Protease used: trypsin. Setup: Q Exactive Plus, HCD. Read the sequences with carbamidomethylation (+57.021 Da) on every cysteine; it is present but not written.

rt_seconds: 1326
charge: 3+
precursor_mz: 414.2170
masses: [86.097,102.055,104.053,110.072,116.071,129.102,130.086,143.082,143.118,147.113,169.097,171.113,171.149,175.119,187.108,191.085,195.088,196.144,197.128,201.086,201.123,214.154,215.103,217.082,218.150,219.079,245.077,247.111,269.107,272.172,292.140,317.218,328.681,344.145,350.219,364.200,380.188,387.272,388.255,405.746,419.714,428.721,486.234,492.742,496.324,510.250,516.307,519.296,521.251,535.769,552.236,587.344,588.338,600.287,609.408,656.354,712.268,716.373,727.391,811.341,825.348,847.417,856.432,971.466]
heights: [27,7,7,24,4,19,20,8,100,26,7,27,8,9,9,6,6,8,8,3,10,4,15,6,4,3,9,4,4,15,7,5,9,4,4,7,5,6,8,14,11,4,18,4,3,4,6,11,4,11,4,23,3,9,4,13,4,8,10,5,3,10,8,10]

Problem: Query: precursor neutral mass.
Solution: It comes to 1239.629 Da, via (m/z − 1.00728) × 3.

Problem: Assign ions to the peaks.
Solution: 147.113 (y1+ +K), 317.218 (y3+ +GI), 388.255 (y4+ +A), 519.296 (y5+ +M), 656.354 (y6+ +H), 328.681 (y6++), 727.391 (y7+ +A), 364.200 (y7++), 856.432 (y8+ +E), 428.721 (y8++), 971.466 (y9+ +D), 486.234 (y9++), 535.769 (y10++ +V), 171.113 (b2+ +AV), 129.102 (y1-H2O+), 130.086 (y1-NH3+), 419.714 (y8-H2O++), 143.118 (a2+), 187.108 (VD-CO internal), 201.086 (EA internal), 215.103 (VD internal), 217.082 (DE-CO internal), 245.077 (DE internal), 269.107 (HM internal), 344.145 (VDE internal), 86.097 (immonium L/I), 102.055 (immonium E), 104.053 (immonium M), 110.072 (immonium H)

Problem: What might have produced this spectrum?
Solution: AVVDEAHMAGIK
Reliability: secure
Alternative assignments: n/a

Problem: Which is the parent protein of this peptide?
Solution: L-lysine/L-arginine carboxypeptidase (CCNA_02754, A0A0H3CAM5), residues 240 to 251.